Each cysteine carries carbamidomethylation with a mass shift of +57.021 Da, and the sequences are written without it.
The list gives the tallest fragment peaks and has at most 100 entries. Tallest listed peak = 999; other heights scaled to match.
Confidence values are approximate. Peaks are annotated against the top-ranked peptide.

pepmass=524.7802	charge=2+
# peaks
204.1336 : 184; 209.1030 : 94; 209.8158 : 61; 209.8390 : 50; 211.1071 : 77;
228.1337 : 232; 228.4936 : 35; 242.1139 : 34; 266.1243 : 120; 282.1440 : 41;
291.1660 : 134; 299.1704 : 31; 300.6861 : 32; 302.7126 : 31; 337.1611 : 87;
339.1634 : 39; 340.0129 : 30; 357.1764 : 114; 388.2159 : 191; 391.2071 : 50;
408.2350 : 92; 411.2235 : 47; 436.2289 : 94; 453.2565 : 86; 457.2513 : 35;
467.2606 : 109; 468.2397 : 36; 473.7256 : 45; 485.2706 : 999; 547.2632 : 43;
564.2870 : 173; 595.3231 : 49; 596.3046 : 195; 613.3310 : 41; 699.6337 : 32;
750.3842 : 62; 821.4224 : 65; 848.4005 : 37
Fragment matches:
204.1336	y2 +GK
291.1660	y3 +S
388.2159	y4 +P
485.2706	y5 +P
613.3310	y6 +Q
750.3842	y7 +H
821.4224	y8 +A
468.2397	y9^2 +N
228.1337	b2 +LN
299.1704	b3 +A
436.2289	b4 +H
564.2870	b5 +Q
467.2606	y5-H2O
595.3231	y6-H2O
596.3046	y6-NH3
211.1071	b2-NH3
282.1440	b3-NH3
547.2632	b5-NH3
408.2350	a4
209.1030	int(AH)
242.1139	int(PSG)
266.1243	int(HQ)
337.1611	int(AHQ)
339.1634	int(PPSG)
Candidate peptides:
1. LNAHQPPSGK	0.99
Mods: none
Elemental formula: C45H73N15O14
Calculated mass: 1047.5461 Da
Mass error: -0.3 ppm
Cleavages seen: 8 of 9
Protein: Photosystem I P700 chlorophyll a apoprotein A2 (psaB, P17155)
Termini: one end was not made by the enzyme
Order not fixed by the main ion series: G9-K10

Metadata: Species in the dataset: Synechococcus sp. and Picosynechococcus sp. PCC 7002. Conditions of this sample: strain: PCC 7002; material: cells; medium: A+ medium, 37 °C, continuous light; treatment: biotin-phenol 2.5 mM 30 min then H2O2 10 mM 1 min (APEX2 labelling); extract: streptavidin enrichment of biotinylated proteins, on-bead trypsin digest. Proteins were digested with trypsin. Instrument for these spectra: Q Exactive HF-X. Note that fragments of known charge are reported as if singly charged.